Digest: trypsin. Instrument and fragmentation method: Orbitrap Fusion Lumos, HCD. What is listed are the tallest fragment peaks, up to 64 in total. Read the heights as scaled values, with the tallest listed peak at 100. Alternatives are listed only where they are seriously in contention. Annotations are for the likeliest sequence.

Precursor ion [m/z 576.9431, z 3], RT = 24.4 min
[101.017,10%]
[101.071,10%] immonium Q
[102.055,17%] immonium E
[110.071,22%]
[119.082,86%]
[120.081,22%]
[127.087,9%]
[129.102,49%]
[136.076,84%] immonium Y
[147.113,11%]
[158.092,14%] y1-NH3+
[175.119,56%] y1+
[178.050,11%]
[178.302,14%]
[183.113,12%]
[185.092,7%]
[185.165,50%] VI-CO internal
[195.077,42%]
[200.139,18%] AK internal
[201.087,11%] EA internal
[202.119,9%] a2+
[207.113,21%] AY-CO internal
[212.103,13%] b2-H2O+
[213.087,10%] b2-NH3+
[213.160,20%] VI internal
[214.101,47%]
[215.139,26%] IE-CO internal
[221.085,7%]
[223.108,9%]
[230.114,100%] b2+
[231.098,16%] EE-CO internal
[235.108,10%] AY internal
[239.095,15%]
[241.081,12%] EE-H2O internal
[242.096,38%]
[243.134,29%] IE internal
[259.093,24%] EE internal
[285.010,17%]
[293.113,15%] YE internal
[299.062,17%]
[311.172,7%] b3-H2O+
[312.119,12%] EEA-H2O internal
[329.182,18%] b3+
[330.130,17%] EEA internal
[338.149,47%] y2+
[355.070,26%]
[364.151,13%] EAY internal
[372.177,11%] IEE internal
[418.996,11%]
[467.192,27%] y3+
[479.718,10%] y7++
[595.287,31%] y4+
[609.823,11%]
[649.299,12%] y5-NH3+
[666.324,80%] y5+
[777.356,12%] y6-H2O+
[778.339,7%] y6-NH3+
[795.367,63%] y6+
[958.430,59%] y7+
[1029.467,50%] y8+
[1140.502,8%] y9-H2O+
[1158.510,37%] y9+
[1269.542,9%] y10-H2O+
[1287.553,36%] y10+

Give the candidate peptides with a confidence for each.
1. TQVIEEAYEAKEM[Dioxidation]R [90%]

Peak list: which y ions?
y1, y2, y3, y4, y5, y6, y7, y8, y9 and y10.

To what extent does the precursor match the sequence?
theoretical_mz=576.9418; error=+2.2 ppm.

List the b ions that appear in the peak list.
b2 and b3.